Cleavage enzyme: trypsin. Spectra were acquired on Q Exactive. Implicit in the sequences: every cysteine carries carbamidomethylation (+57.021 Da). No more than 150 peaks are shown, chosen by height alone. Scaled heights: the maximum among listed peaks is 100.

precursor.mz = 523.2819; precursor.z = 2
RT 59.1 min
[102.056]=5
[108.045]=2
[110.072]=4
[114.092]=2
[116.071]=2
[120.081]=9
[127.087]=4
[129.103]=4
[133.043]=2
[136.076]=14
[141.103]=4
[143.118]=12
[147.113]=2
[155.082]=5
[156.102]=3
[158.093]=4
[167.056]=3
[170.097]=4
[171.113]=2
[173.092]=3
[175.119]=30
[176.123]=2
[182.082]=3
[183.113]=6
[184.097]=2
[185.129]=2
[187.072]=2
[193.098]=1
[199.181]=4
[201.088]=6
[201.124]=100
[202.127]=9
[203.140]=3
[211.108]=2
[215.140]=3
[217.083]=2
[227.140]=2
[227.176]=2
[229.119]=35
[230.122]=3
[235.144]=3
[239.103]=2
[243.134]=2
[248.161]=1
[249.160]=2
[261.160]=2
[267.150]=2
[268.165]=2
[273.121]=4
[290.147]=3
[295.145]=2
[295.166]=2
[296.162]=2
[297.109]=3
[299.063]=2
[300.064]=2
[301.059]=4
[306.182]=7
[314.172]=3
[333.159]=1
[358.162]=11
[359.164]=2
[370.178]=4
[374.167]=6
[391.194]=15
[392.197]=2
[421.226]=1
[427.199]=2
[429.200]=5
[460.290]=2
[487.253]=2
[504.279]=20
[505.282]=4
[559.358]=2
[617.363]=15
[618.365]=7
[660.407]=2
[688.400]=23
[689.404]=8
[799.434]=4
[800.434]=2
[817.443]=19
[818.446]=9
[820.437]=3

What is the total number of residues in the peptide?
9 residues in total.

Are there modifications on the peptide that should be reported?
The answer is no.

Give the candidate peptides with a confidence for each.
DLEALITDR, 99%

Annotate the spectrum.
201.124 (a2), 229.119 (b2), 175.119 (y1), 688.400 (y6), 504.279 (y4), 817.443 (y7), 391.194 (y3), 617.363 (y5), 358.162 (b3), 818.446 (y7 isotope), 202.127 (a2 isotope), 689.404 (y6 isotope), 618.365 (y5 isotope), 374.167 (y3-17), 201.088 (internal EA), 429.200 (b4), 102.056 (imm. E), 505.282 (y4 isotope), 799.434 (y7-18), 158.093 (y1-17), 199.181 (internal LI-28), 273.121 (y2-17), 215.140 (internal IT), 173.092 (internal EA-28), 314.172 (internal LEA), 290.147 (y2), 230.122 (b2 isotope), 392.197 (y3 isotope), 227.176 (internal LI), 243.134 (internal LE), 487.253 (y4-17), 296.162 (internal LEA-18), 211.108 (b2-18), 176.123 (y1 isotope), 185.129 (internal AL), 359.164 (b3 isotope), 217.083 (internal TD), 800.434 (y7-18 isotope)

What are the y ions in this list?
y1, y2, y3, y4, y5, y6 and y7.